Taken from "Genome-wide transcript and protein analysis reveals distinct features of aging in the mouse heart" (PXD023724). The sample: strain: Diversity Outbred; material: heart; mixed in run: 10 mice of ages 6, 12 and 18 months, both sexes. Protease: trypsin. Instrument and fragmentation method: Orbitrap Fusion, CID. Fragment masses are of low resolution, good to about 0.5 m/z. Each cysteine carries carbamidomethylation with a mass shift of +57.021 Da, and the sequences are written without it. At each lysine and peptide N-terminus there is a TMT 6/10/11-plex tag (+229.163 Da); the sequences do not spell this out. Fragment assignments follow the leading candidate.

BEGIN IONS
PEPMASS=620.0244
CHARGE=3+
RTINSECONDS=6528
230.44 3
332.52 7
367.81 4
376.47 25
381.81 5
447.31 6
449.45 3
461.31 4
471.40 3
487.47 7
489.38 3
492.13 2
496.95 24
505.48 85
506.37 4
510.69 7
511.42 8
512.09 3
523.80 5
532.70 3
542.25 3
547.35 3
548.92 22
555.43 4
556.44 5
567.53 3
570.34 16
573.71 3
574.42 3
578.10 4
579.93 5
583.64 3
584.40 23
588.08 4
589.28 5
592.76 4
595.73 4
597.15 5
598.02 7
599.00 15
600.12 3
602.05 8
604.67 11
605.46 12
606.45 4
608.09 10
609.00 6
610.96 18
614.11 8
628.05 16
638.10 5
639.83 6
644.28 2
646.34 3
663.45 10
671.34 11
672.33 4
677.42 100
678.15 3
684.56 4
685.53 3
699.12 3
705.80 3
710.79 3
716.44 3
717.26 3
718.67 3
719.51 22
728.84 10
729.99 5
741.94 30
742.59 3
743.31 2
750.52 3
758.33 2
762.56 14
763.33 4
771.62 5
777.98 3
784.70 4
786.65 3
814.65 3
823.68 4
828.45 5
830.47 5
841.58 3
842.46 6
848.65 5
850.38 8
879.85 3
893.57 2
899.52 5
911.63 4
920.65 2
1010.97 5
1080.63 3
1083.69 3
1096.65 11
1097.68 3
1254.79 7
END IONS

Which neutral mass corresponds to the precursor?
Multiplying (m/z − 1.00728) by 3 gives a neutral mass of 1857.051 Da.

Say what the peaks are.
y(1) +K (376.47), y(2) +E (505.48), y(3) +V (604.67), y(4) +D (719.51), y(5) +E (848.65), b(3) +GIA (471.40), b(4) +L (584.40), b(7) +PET (911.63), b(9)^2+ +VE (570.34), b(10) +D (1254.79), b(10)^2+ (628.05), b(11)^2+ +V (677.42), b(12)^2+ +E (741.94), b(5)-18 (663.45), b(8)-18^2+ (496.95), y(2) M+1 (506.37)

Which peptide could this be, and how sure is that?
GIALPETVEDVEK (almost certain)

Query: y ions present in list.
y1, y2, y3, y4 and y5.